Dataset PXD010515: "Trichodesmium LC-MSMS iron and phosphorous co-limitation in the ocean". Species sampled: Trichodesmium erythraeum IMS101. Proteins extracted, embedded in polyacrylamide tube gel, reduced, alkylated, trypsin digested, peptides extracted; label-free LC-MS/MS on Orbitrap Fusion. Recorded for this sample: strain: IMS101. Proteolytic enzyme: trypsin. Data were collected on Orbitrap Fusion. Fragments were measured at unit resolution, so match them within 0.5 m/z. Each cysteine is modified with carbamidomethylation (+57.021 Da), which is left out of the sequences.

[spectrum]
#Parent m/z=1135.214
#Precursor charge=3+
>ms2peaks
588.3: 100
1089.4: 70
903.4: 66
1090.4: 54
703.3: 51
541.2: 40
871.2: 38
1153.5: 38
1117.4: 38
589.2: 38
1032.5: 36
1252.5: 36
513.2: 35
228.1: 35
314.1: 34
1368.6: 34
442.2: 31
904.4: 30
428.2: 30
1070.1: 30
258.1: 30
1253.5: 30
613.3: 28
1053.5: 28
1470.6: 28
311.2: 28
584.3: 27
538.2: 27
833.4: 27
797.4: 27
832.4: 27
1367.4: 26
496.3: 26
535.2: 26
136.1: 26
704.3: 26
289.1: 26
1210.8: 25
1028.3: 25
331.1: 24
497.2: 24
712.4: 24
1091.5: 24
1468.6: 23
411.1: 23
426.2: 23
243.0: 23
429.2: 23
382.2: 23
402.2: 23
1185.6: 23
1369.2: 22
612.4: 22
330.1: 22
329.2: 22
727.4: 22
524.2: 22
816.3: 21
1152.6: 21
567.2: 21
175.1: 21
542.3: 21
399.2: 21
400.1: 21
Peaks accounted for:
ion	m/z
y1	175.1
y2	289.1
y3	402.2
y4	588.3
y5	703.3
y6	832.4
y7	903.4
y8	1032.5
y9	1089.4
y10	1252.5
y11	1367.4
y12	1468.6
y19++	1070.1
b3	314.1
b4	442.2
b5	513.2
b6	612.4
b8	797.4
b8++	399.2
b12	1152.6
b5-NH3	496.3
a6	584.3
imm(Y)	136.1
y4 13C	589.2
y5 13C	704.3
y7 13C	904.4
y9 13C	1090.4
y10 13C	1253.5
Top candidate: AIEQAVNAGANIINISGGELTDYGEAEDWLNR (99%)
Molecular formula: C146H227N41O53 | Calculated mass: 3402.6328 Da | Share of listed intensity explained: 51% | Bond coverage: 19 of 31 | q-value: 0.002 | Protein: Peptidase S8 and S53, subtilisin, kexin, sedolisin (Tery_2362, Q112J2) | Taxon: Trichodesmium erythraeum | Order not fixed by the main ion series: A1-E3, N7-A8, G9-I12, N14-L20